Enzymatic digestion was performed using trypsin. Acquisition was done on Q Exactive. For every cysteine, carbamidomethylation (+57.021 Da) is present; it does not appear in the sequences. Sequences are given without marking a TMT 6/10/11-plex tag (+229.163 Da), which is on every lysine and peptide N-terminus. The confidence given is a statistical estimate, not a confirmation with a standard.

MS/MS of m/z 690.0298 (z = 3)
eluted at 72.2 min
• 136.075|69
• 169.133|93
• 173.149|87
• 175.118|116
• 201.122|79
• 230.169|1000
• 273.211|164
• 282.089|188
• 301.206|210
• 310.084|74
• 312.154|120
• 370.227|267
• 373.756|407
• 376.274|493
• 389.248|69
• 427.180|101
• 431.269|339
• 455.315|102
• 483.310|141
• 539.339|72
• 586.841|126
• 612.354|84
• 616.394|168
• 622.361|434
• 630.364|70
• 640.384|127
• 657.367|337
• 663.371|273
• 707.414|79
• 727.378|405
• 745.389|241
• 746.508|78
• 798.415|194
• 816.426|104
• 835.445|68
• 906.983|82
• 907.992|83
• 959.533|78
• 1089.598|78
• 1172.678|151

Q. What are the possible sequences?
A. AS(ph)LEDAPVDDLTRK
Match confidence: very high
Not ruled out: none found

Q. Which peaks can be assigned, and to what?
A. {"230.169": "whole tag", "273.211": "a1", "301.206": "b1", "312.154": "internal-PVD", "370.227": "b2-H3PO4", "373.756": "y4(2+)", "376.274": "y1", "427.180": "internal-PVDD", "431.269": "y5(2+)", "483.310": "b3-H3PO4", "586.841": "y8(2+)", "612.354": "b4-H3PO4", "616.394": "y3-NH3", "622.361": "y9(2+)", "657.367": "parent-H3PO4(3+)", "727.378": "b5-H3PO4", "746.508": "y4", "798.415": "b6-H3PO4", "835.445": "y13-H3PO4(2+)", "959.533": "y6-NH3", "1172.678": "y8"}

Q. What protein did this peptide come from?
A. Zinc finger CCCH-type antiviral protein 1 (ZC3HAV1, Q7Z2W4), residues 283 to 296.

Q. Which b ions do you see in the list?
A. b1.